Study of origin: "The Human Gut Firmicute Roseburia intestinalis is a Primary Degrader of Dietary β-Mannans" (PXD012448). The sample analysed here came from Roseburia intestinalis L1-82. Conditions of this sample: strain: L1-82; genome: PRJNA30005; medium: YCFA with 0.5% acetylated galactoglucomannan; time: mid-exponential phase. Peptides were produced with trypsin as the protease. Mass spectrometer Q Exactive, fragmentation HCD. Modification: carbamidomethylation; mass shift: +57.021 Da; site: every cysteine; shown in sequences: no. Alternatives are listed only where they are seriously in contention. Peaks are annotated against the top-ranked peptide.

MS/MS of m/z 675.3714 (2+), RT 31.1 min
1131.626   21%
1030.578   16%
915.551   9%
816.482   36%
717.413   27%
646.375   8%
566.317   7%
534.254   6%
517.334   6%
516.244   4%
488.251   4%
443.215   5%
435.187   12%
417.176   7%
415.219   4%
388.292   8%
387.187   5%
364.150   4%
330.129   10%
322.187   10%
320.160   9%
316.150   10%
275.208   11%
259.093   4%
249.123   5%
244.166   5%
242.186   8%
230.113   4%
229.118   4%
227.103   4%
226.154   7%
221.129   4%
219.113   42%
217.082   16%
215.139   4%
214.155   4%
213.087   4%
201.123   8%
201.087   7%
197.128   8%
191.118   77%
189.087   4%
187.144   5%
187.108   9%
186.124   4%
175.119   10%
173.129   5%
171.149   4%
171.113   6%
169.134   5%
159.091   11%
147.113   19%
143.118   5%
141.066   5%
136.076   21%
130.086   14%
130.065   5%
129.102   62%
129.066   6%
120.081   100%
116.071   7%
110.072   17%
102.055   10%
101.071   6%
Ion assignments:
147.113 → y1
275.208 → y2
388.292 → y3
517.334 → y4
646.375 → y5
717.413 → y6
816.482 → y7
915.551 → y8
1030.578 → y9
1131.626 → y10
566.317 → y10(2+)
219.113 → b2
320.160 → b3
435.187 → b4
534.254 → b5
129.102 → y1-H2O
130.086 → y1-NH3
417.176 → b4-H2O
516.244 → b5-H2O
191.118 → a2
143.118 → int(VA-CO)
171.113 → int(VA)
189.087 → int(TD-CO)
201.087 → int(AE)
217.082 → int(TD)
221.129 → int(FT-CO)
242.186 → int(LK)
249.123 → int(FT)
259.093 → int(EE)
316.150 → int(TDV)
330.129 → int(AEE)
364.150 → int(FTD)
415.219 → int(TDVV)
443.215 → int(AEEL)
102.055 → imm. E
120.081 → imm. F
Matches:
#1 AFTDVVAEELKK (confidence 99%)
Mods: none; Formula: C61H100N14O20; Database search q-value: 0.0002; Source protein: DNA-binding protein HU (hup, C7G8F4); Location: 27-38; Neutral mass: 1348.728 Da; Stretches of unproven order: A1-F2